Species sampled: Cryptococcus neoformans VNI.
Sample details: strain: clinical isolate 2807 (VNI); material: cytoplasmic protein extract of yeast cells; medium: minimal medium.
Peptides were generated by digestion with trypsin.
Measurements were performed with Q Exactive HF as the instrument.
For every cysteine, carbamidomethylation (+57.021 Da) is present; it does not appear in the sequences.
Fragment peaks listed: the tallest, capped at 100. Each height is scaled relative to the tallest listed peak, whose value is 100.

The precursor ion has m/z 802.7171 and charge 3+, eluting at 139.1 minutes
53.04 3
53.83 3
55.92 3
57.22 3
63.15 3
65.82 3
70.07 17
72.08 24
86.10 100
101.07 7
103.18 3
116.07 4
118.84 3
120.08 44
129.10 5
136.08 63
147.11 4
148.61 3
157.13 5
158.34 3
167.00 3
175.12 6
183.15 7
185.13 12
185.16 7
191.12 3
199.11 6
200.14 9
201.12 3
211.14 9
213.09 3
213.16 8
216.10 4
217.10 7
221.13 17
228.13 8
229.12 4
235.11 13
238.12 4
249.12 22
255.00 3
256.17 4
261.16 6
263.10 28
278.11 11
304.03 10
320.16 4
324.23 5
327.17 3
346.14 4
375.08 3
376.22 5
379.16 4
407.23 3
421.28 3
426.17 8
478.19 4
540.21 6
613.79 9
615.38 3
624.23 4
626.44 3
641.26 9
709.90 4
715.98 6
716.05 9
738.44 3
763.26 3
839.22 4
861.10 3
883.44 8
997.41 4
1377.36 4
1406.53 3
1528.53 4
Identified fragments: 175.12 y1; 883.44 y15^2; 263.10 b2; 426.17 b3; 540.21 b4; 641.26 b5; 624.23 b5-NH3; 235.11 a2; 157.13 internal AL-CO; 183.15 internal PI-CO; 185.13 internal AL; 199.11 internal TP; 200.14 internal VQ-CO; 211.14 internal PI; 216.10 internal NT; 228.13 internal VQ; 278.11 internal YN; 379.16 internal YNT; 70.07 Imm-P; 72.08 Imm-V; 86.10 Imm-L/I; 101.07 Imm-Q; 120.08 Imm-F; 136.08 Imm-Y
Putative peptide: FDYNTPIEETMQALHDVVQR
Certainty: 90%
Molecular formula: C105H160N28O35S; Theoretical neutral mass: 2405.1322 Da; Cleavages seen: 5 of 19; Species: Cryptococcus neoformans; Precursor neutral mass: 2405.129 Da